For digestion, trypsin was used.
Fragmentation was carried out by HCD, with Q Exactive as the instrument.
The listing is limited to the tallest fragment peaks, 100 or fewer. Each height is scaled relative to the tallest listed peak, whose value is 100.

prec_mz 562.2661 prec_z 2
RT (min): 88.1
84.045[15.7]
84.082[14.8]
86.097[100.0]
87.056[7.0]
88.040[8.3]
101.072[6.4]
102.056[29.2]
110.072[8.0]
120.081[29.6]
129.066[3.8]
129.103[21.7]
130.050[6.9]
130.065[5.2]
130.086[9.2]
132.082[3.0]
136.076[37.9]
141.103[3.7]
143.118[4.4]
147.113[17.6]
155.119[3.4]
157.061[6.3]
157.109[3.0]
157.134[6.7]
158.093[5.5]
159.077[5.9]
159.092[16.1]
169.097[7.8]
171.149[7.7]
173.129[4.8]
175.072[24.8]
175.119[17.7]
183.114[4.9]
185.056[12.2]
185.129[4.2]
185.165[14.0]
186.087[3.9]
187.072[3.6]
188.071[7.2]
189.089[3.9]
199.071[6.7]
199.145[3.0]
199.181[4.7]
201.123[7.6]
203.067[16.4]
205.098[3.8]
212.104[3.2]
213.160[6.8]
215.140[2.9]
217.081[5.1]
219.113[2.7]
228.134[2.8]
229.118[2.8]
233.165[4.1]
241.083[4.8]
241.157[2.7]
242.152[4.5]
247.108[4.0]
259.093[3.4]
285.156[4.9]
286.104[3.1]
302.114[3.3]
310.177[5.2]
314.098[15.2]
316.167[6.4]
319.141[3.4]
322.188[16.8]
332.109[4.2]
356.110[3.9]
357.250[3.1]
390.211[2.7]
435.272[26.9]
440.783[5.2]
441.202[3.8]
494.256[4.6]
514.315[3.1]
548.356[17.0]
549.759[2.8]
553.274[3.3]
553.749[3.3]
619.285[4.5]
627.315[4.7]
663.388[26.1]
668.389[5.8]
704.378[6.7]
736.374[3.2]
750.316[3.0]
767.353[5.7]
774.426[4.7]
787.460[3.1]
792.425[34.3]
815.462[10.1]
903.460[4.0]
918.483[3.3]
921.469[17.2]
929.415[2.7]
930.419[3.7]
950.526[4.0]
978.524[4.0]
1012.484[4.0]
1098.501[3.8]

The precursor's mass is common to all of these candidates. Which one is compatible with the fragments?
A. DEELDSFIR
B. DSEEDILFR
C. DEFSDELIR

Candidate B, DSEEDILFR. Matched b and y ions: 2 for A, 9 for B and 1 for C.

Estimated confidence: very high, 99%
Annotation:
mz,ion
84.045,Imm-E-18
86.097,Imm-L/I
88.040,a1
102.056,Imm-E
120.081,Imm-F
157.109,y1-18
158.093,y1-17
175.072,a2
175.119,y1
185.056,b2-18
189.089,internal SE-28
199.071,internal SE-18
201.123,internal DI-28
203.067,b2
217.081,internal SE
229.118,internal DI
241.083,internal EE-18
259.093,internal EE
314.098,b3-18
322.188,y2
332.109,b3
435.272,y3
548.356,y4
663.388,y5
792.425,y6
903.460,y7-18
921.469,y7